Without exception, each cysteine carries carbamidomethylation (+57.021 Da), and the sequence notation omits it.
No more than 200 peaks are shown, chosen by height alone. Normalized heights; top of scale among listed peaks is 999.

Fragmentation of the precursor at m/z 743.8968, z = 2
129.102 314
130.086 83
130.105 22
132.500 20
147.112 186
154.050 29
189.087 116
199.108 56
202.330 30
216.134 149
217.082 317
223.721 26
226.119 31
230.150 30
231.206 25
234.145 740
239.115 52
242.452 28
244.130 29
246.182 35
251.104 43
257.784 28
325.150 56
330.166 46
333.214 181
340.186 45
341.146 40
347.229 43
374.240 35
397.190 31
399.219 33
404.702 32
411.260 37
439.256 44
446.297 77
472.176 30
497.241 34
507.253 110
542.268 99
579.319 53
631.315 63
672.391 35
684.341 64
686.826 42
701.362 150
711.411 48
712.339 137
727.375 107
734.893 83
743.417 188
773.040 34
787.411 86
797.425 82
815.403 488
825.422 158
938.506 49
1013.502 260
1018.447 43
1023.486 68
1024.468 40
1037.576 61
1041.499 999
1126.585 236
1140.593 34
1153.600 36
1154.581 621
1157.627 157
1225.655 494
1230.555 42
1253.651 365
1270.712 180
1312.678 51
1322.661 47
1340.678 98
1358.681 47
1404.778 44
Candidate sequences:
1) SEISQRNPELVSK - 99%
Modified residues: none
Formula: C62H107N19O23
Organism: Caenorhabditis elegans
Neutral mass: 1485.779 Da
Termini: one end was not made by the enzyme
Identified fragments:
147.112: y1
234.145: y2
333.214: y3
446.297: y4
672.391: y6
1157.627: y10
579.319: y10(2+)
1270.712: y11
217.082: b2
330.166: b3
701.362: b6
815.403: b7
1041.499: b9
1154.581: b10
1253.651: b11
1340.678: b12
129.102: y1-H2O
130.086: y1-NH3
216.134: y2-H2O
1140.593: y10-NH3
1023.486: b9-H2O
1024.468: b9-NH3
1322.661: b12-H2O
189.087: a2
787.411: a7
1013.502: a9
1126.585: a10
1225.655: a11
1312.678: a12
734.893: precursor-H2O(2+)
340.186: internal PEL
341.146: internal NPE
439.256: internal PELV
130.105: y1-H2O M+1

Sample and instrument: The specimen is from Caenorhabditis elegans. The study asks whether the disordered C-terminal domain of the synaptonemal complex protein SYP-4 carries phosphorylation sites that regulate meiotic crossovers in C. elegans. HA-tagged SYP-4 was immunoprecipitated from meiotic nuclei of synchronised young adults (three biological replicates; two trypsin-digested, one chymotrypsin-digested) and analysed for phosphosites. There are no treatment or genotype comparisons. Experimental condition: strain: syp-4::ha(ie29); gfp::cosa-1(meIs8); genotype: HA-tagged SYP-4, GFP-tagged COSA-1; material: meiotic nuclei from germline; time: young adult (48 hours after L1); medium: peptone-enriched nematode growth medium with E. coli OP50; treatment: bait: anti-HA antibody (SYP-4::HA); extract: anti-HA immunoprecipitation, in-gel digestion. The protein sample was treated with chymotrypsin for digestion.